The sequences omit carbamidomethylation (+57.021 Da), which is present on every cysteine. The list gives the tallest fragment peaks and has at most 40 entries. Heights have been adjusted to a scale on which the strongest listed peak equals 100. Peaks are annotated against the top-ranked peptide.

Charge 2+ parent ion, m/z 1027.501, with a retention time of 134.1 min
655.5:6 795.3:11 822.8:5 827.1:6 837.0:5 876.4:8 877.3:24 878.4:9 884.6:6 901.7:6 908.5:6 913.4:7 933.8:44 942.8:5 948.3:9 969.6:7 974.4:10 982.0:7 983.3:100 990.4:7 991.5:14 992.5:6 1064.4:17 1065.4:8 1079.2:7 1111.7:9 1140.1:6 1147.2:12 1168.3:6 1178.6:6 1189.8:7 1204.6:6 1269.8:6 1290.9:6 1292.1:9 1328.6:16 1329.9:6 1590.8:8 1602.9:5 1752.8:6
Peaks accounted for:
ion	m/z
y8	933.8
y9 +G	990.4
b8	908.5
b10 +GV	1064.4
b16	1752.8
b9-NH3	948.3
b10 isotope	1065.4
Plausible peptides:
1. DISM(+15.99)IGQFGVGFYSAYLVA, probability 0.60

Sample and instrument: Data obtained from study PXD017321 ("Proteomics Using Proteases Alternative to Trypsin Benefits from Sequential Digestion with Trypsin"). In terms of species, the sample is from Schizosaccharomyces pombe OY26. The sample: strain: oy26; material: whole cell lysate; extract: in-gel digest with AspN. Proteins were subjected to digestion with Asp-N. Acquisition: CID on LTQ Orbitrap Elite. Fragment m/z values are accurate only to about 0.5.